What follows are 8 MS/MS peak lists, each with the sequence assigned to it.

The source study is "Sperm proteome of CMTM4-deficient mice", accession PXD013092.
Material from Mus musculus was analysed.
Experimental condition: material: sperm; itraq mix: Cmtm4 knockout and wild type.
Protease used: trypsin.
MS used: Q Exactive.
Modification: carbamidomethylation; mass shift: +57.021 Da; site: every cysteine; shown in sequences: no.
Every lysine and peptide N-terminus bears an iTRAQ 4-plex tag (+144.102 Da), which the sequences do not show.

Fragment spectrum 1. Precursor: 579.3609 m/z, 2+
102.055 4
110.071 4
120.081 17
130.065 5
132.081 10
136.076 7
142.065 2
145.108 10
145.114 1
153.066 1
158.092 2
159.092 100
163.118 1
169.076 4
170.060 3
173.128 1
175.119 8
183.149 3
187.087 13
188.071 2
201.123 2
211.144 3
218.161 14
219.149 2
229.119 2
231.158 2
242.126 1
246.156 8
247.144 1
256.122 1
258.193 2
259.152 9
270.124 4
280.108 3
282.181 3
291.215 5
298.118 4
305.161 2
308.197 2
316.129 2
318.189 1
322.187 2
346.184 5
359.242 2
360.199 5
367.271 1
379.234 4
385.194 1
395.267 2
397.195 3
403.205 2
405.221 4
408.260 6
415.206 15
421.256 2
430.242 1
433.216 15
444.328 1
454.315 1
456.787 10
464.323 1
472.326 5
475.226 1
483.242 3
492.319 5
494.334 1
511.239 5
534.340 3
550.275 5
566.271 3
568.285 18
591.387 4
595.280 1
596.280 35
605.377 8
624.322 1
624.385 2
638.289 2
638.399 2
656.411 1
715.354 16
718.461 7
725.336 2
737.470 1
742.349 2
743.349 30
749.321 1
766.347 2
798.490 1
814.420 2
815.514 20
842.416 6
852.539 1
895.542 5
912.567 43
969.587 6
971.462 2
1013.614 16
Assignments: 175.12 y1 | 322.19 y2 | 421.26 y3 | 534.34 y4 | 605.38 y5 | 718.46 y6 | 815.51 y7 | 408.26 y7++ | 912.57 y8 | 456.79 y8++ | 246.16 b1 | 624.39 b5 | 737.47 b6 | 158.09 y1-NH3 | 305.16 y2-NH3 | 798.49 y7-NH3 | 895.54 y8-NH3 | 218.16 a1 | 282.18 int(PLA) | 308.20 int(PPL) | 379.23 int(PPLA) | 395.27 int(PLAL) | 492.32 int(PPLAL) | 494.33 int(PLALV) | 591.39 int(PPLALV) | 120.08 imm. F | 145.11 whole tag
ID: TPPLALVFR
Assignment confidence: 0.99
Other contenders: none
Modifications: only the fixed ones | Theoretical neutral mass: 1156.7090 Da | Precursor mass error: -1.5 ppm | Share of listed intensity explained: 31%

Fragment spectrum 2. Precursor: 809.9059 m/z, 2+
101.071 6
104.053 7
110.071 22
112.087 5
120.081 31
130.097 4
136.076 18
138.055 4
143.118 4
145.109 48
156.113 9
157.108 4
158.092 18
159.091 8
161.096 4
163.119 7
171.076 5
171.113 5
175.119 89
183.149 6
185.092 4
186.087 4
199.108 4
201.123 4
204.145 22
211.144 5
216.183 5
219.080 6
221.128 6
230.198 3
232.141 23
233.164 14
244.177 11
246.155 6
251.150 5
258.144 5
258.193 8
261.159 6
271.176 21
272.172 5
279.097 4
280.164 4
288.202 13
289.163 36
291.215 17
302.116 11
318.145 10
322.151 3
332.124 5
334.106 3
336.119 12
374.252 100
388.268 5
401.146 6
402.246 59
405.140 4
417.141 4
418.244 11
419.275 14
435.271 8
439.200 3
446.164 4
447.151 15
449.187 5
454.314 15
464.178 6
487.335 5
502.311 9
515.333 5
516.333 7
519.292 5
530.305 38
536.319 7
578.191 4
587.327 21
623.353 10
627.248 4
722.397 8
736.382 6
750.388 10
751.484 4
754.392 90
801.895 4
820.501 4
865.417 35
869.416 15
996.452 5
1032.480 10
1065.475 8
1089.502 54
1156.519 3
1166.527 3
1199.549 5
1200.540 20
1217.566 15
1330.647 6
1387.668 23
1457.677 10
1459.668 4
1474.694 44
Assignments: 175.12 y1 | 288.20 y2 | 435.27 y3 | 536.32 y4 | 623.35 y5 | 754.39 y6 | 869.42 y7 | 1032.48 y8 | 1089.50 y9 | 1217.57 y10 | 1330.65 y11 | 1387.67 y12 | 232.14 b1 | 289.16 b2 | 402.25 b3 | 530.31 b4 | 587.33 b5 | 750.39 b6 | 865.42 b7 | 996.45 b8 | 157.11 y1-H2O | 158.09 y1-NH3 | 271.18 y2-NH3 | 418.24 y3-NH3 | 519.29 y4-NH3 | 736.38 y6-H2O | 1199.55 y10-H2O | 1200.54 y10-NH3 | 1065.48 b9-H2O | 1166.53 b10-H2O | 204.15 a1 | 374.25 a3 | 502.31 a4 | 722.40 a6 | 143.12 int(GL-CO) | 171.11 int(GL) | 186.09 int(QG) | 219.08 int(MS) | 233.16 int(FI-CO) | 261.16 int(FI) | 279.10 int(YD) | 334.11 int(DMS) | 336.12 int(GYD) | 464.18 int(QGYD) | 101.07 imm. Q | 104.05 imm. M | 112.09 imm. R-NH3 | 120.08 imm. F | 136.08 imm. Y | 145.11 whole tag
ID: SGLQGYDMSTFIR
Assignment confidence: 0.99
Other contenders: none
Modifications: only the fixed ones | Theoretical neutral mass: 1617.7943 Da | Precursor mass error: +1.8 ppm | Share of listed intensity explained: 73% | Species: Mus musculus

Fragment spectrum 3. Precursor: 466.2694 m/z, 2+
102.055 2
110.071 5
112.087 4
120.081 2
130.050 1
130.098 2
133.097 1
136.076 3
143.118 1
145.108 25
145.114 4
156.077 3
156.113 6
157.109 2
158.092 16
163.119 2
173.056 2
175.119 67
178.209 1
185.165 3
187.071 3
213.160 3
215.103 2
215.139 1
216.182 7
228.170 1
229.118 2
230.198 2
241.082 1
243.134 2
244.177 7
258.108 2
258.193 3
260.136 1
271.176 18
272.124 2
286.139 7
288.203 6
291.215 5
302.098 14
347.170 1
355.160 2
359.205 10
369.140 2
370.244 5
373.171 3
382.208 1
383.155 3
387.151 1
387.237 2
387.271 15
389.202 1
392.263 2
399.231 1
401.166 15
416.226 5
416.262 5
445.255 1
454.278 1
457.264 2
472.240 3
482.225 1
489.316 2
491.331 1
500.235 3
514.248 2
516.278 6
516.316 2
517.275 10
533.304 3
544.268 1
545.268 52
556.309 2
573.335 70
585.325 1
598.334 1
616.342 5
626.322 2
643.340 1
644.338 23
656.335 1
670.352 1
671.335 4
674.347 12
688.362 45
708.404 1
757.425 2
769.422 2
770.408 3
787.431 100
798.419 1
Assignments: 175.12 y1 | 288.20 y2 | 387.27 y3 | 516.32 y4 | 573.34 y5 | 688.36 y6 | 244.18 b1 | 359.21 b2 | 416.23 b3 | 545.27 b4 | 644.34 b5 | 757.43 b6 | 157.11 y1-H2O | 158.09 y1-NH3 | 271.18 y2-NH3 | 370.24 y3-NH3 | 556.31 y5-NH3 | 670.35 y6-H2O | 671.34 y6-NH3 | 626.32 b5-H2O | 216.18 a1 | 517.28 a4 | 616.34 a5 | 457.26 precursor-H2O++ | 173.06 int(DG) | 185.17 int(VL-CO) | 187.07 int(GE) | 213.16 int(VL) | 229.12 int(EV) | 286.14 int(GEV) | 302.10 int(DGE) | 401.17 int(DGEV) | 102.06 imm. E | 112.09 imm. R-NH3 | 145.11 whole tag
ID: VDGEVLR
Assignment confidence: 0.99
Other contenders: none
Modifications: only the fixed ones | Theoretical neutral mass: 930.5256 Da | Precursor mass error: -1.5 ppm | Share of listed intensity explained: 67% | Species: Mus musculus

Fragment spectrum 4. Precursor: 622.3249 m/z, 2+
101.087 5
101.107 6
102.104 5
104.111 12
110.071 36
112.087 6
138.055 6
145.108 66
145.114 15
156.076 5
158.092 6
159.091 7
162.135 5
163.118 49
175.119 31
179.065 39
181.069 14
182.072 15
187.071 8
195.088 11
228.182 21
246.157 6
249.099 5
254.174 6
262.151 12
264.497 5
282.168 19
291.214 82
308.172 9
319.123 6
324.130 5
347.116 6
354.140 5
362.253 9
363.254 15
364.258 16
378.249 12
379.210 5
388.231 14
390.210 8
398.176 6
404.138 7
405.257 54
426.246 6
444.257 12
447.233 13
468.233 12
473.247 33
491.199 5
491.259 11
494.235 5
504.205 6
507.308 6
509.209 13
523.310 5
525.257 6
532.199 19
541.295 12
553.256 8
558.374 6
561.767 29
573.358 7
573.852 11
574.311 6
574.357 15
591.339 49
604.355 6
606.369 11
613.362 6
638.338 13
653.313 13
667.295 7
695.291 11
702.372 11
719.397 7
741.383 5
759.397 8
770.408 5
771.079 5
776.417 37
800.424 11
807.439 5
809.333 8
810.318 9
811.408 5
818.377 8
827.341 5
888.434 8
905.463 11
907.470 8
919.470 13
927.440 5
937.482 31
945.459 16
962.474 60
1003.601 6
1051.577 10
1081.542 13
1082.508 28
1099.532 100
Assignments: 291.21 y1 | 405.26 y2 | 591.34 y3 | 719.40 y4 | 776.42 y5 | 905.46 y6 | 962.47 y7 | 282.17 b1 | 468.23 b3 | 525.26 b4 | 653.31 b5 | 388.23 y2-NH3 | 574.31 y3-NH3 | 702.37 y4-NH3 | 759.40 y5-NH3 | 888.43 y6-NH3 | 945.46 y7-NH3 | 254.17 a1 | 110.07 imm. H | 159.09 imm. W | 145.11 whole tag
ID: HGEGQWNK
Assignment confidence: 0.99
Other contenders: none
Modifications: only the fixed ones | Theoretical neutral mass: 1242.6349 Da | Precursor mass error: +0.3 ppm | Share of listed intensity explained: 36% | Species: Mus musculus

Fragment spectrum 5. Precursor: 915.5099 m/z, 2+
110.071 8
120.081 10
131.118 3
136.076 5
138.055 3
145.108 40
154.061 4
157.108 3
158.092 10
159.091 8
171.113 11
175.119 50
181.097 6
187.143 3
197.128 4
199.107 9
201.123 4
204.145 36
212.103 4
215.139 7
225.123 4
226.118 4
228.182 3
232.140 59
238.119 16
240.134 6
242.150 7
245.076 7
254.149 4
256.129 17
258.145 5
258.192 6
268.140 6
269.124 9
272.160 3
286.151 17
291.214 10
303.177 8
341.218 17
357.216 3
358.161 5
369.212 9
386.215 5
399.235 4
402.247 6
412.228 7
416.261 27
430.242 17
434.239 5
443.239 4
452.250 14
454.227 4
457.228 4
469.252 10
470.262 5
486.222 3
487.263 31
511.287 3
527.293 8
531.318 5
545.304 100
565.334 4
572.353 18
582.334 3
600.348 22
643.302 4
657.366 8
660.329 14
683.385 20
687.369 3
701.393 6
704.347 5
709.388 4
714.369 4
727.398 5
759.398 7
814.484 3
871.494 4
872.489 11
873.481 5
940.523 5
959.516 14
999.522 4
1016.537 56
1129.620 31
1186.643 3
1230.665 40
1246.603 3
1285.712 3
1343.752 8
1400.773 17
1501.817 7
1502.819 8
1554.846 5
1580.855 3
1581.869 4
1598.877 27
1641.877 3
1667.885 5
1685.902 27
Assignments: 175.12 y1 | 303.18 y2 | 416.26 y3 | 545.30 y4 | 660.33 y5 | 759.40 y6 | 872.49 y7 | 959.52 y8 | 1016.54 y9 | 1129.62 y10 | 1230.67 y11 | 1343.75 y12 | 1400.77 y13 | 1501.82 y14 | 1598.88 y15 | 232.14 b1 | 430.24 b3 | 487.26 b4 | 600.35 b5 | 701.39 b6 | 814.48 b7 | 871.49 b8 | 1285.71 b12 | 157.11 y1-H2O | 158.09 y1-NH3 | 286.15 y2-NH3 | 399.24 y3-NH3 | 527.29 y4-H2O | 643.30 y5-NH3 | 1580.86 y15-H2O | 412.23 b3-H2O | 469.25 b4-H2O | 582.33 b5-H2O | 683.39 b6-H2O | 940.52 b9-H2O | 204.15 a1 | 402.25 a3 | 572.35 a5 | 171.11 int(GL) | 181.10 int(PT-H2O) | 187.14 int(LT-CO) | 197.13 int(LT-H2O) | 199.11 int(PT) | 201.12 int(SL) | 215.14 int(LT) | 238.12 int(PTG-H2O) | 240.13 int(LGS-H2O) | 242.15 int(IQ) | 245.08 int(DE) | 254.15 int(TGL-H2O) | 256.13 int(PTG) | 258.15 int(LGS) | 272.16 int(TGL) | 357.22 int(GSLV) | 358.16 int(DEI) | 369.21 int(PTGL) | 457.23 int(LVDE) | 470.26 int(PTGLT) | 486.22 int(DEIQ) | 145.11 whole tag | 1502.82 y14 isotope | 1581.87 y15-H2O isotope
ID: SPTGLTLGSLVDEIQR
Assignment confidence: 0.99
Other contenders: none
Modifications: only the fixed ones | Theoretical neutral mass: 1829.0016 Da | Precursor mass error: +2.0 ppm | Share of listed intensity explained: 80% | Species: Mus musculus

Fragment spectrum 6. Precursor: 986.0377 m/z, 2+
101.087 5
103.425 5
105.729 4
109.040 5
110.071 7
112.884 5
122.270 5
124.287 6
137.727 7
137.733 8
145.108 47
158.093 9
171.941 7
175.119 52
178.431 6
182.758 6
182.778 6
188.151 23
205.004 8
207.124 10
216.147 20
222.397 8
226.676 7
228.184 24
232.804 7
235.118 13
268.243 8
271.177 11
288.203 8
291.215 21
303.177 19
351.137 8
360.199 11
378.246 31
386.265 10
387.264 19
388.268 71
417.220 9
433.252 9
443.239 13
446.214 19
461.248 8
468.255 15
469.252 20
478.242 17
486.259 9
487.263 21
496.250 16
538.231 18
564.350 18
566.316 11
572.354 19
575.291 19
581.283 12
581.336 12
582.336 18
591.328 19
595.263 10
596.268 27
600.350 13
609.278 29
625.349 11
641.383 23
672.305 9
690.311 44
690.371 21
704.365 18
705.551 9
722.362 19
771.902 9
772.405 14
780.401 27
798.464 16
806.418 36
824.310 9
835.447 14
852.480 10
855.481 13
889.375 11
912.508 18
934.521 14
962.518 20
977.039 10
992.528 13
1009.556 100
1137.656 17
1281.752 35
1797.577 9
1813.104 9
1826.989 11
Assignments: 175.12 y1 | 288.20 y2 | 564.35 y4 | 798.46 y6 | 855.48 y7 | 912.51 y8 | 1009.56 y9 | 1281.75 y10 | 641.38 y10++ | 216.15 b1 | 303.18 b2 | 360.20 b3 | 461.25 b4 | 575.29 b5 | 690.31 b6 | 962.52 b7 | 704.37 b12++ | 158.09 y1-NH3 | 271.18 y2-NH3 | 992.53 y9-NH3 | 690.37 y11-NH3++ | 443.24 b4-H2O | 672.31 b6-H2O | 188.15 a1 | 433.25 a4 | 934.52 a7 | 977.04 precursor-H2O++ | 446.21 int(PGGPH) | 609.28 int(PGGPHY) | 110.07 imm. H | 145.11 whole tag
ID: ASGTNDKPGGPHYILR
Assignment confidence: 0.99
Other contenders: none
Modifications: only the fixed ones | Theoretical neutral mass: 1970.0577 Da | Precursor mass error: +1.6 ppm | Share of listed intensity explained: 46% | Species: Mus musculus

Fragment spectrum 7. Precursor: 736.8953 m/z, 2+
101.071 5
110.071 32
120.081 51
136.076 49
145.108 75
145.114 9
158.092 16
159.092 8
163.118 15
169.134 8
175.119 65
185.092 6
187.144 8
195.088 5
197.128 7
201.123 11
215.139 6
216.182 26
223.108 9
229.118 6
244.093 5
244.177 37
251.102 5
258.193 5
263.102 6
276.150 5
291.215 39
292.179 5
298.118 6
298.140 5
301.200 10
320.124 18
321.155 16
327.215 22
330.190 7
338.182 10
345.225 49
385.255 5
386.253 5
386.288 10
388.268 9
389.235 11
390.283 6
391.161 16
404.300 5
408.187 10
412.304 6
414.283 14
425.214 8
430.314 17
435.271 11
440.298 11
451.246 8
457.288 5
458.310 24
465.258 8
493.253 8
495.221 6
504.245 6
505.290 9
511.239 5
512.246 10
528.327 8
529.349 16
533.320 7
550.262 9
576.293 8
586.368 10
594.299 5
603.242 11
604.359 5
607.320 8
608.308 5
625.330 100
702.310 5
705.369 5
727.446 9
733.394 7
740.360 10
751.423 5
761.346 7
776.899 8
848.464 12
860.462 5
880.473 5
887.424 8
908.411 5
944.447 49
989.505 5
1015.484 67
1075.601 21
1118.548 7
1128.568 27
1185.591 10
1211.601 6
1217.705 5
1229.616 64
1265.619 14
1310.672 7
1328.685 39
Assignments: 175.12 y1 | 338.18 y2 | 425.21 y3 | 512.25 y4 | 625.33 y5 | 740.36 y6 | 887.42 y7 | 944.45 y8 | 1015.48 y9 | 1128.57 y10 | 1229.62 y11 | 244.18 b1 | 345.23 b2 | 458.31 b3 | 529.35 b4 | 586.37 b5 | 848.46 b7 | 158.09 y1-NH3 | 321.16 y2-NH3 | 408.19 y3-NH3 | 495.22 y4-NH3 | 607.32 y5-H2O | 608.31 y5-NH3 | 1211.60 y11-H2O | 327.22 b2-H2O | 440.30 b3-H2O | 216.18 a1 | 430.31 a3 | 187.14 int(TI-CO) | 197.13 int(TI-H2O) | 201.12 int(LS) | 215.14 int(TI) | 223.11 int(SY-CO) | 229.12 int(DL) | 251.10 int(SY) | 263.10 int(FD) | 320.12 int(GFD) | 391.16 int(AGFD) | 120.08 imm. F | 136.08 imm. Y | 145.11 whole tag
ID: VTIAGFDLSSYR
Assignment confidence: 0.99
Other contenders: none
Modifications: only the fixed ones | Theoretical neutral mass: 1471.7793 Da | Precursor mass error: -2.2 ppm | Share of listed intensity explained: 65% | Species: Mus musculus

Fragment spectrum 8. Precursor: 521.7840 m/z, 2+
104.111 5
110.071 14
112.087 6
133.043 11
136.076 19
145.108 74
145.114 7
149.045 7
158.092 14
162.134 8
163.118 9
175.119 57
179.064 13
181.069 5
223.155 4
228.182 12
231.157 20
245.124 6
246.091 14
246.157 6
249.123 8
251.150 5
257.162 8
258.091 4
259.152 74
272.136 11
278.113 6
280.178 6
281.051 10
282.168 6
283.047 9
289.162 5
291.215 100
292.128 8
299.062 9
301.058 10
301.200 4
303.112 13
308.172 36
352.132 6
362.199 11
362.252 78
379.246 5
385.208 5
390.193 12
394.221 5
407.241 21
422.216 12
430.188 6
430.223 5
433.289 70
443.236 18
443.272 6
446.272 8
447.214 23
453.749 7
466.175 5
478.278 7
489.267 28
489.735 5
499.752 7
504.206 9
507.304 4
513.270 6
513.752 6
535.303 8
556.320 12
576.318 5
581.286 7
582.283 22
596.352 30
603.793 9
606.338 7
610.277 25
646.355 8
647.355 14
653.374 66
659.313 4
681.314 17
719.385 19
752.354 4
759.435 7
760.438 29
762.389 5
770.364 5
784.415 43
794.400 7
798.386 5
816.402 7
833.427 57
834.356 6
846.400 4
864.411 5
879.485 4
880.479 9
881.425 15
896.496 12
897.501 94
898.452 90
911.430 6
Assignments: 291.22 y1 | 362.25 y2 | 433.29 y3 | 596.35 y4 | 653.37 y5 | 784.42 y6 | 259.15 b1 | 390.19 b2 | 447.21 b3 | 610.28 b4 | 681.31 b5 | 752.35 b6 | 430.19 b3-NH3 | 231.16 a1 | 362.20 a2 | 582.28 a4 | 513.27 precursor-NH3++ | 292.13 int(GYA) | 352.13 int(MGY) | 136.08 imm. Y | 145.11 whole tag
ID: NMGYAAK
Assignment confidence: 0.99
Other contenders: none
Modifications: only the fixed ones | Theoretical neutral mass: 1041.5521 Da | Precursor mass error: +1.3 ppm | Share of listed intensity explained: 42% | Species: Mus musculus